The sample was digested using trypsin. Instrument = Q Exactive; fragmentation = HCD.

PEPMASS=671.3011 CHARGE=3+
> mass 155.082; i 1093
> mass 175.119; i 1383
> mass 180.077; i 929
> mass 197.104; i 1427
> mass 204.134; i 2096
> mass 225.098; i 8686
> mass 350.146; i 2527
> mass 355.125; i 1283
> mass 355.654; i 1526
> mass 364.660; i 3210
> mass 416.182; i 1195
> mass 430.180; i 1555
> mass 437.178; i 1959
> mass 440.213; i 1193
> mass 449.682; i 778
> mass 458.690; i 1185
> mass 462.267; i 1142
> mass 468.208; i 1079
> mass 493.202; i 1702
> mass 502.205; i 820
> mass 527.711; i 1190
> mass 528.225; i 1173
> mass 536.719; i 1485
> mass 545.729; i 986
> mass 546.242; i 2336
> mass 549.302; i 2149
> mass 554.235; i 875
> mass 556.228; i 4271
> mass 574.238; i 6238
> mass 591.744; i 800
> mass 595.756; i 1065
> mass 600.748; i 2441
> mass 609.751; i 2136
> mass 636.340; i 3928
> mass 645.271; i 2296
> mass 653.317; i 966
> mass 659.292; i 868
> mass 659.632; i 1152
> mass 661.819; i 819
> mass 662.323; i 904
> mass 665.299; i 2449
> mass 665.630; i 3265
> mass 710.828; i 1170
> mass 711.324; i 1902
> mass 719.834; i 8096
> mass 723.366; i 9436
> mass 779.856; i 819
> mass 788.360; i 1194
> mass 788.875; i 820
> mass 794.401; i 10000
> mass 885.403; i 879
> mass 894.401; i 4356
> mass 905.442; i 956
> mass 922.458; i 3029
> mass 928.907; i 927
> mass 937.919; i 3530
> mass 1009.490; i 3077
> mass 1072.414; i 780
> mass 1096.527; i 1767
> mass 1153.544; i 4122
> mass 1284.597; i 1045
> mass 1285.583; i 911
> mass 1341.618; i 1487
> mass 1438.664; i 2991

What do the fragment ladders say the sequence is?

Charge 3+ and m/z 671.3011 put the neutral mass of the precursor at 2010.881 Da.

Series: y; read from: C-terminus; start: water plus a proton (19.018):
y1 175.119: +156.101 = R
y ion 462.267: +287.148 = a gap that could be M + R
y ion 549.302: +87.035 = S
y ion 636.340: +87.038 = S
y ion 723.366: +87.026 = S
y ion 794.401: +71.035 = A
y ion 922.458: +128.057 = Q
y ion 1009.490: +87.032 = S
y ion 1096.527: +87.037 = S
y ion 1153.544: +57.017 = G
y ion 1284.597: +131.053 = M
y ion 1341.618: +57.021 = G
y ion 1438.664: +97.046 = P
Beyond the last y ion, up to the whole peptide (MH+): 573.22 = a stretch of undetermined residues

The b series is read from the N-terminus and starts from a proton (1.007):
b2 225.098: +224.091 = a gap that could be H + S
b4 437.178: +212.080 = a gap that could be D + P
b5 574.238: +137.060 = H

These steps get as far as [gap 224.091][gap 212.080]HPGMGSSQASSS[gap 287.148]R, leaving the gaps open.

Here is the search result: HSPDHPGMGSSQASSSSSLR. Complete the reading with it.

224.091 = HS (calculated 224.091)
212.080 = PD (calculated 212.080)
287.148 = SSL (calculated 287.148)
The peptide's calculated mass is 2010.881 Da.

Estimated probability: 99%
Peak assignments: y8 794.401; y7 723.366; b2 225.098; y15^2 719.834; b5 574.238; y18^2 894.401; b5-18 556.228; y12 1153.544; y6 636.340; y19^2 937.919; parent-17^3 665.630; b7^2 364.660; y10 1009.490; y9 922.458; y15 1438.664; PDH internal 350.146; parent-18^3 665.299; b12-18^2 600.748; a5 546.242; b13^2 645.271; y5 549.302; b12^2 609.751; b4 437.178; y15-17^2 711.324; y11 1096.527; b10-18^2 493.202; b8^2 430.180; b7-18^2 355.654; y14 1341.618; b11-18^2 536.719; a2 197.104; y1 175.119; y16^2 788.360; b9^2 458.690; y15-18^2 710.828; y4 462.267; PG internal 155.082; y13 1284.597; b11^2 545.729; y9-17 905.442; y19-18^2 928.907; y18-18^2 885.403; b10^2 502.205; y16-17^2 779.856; b9-18^2 449.682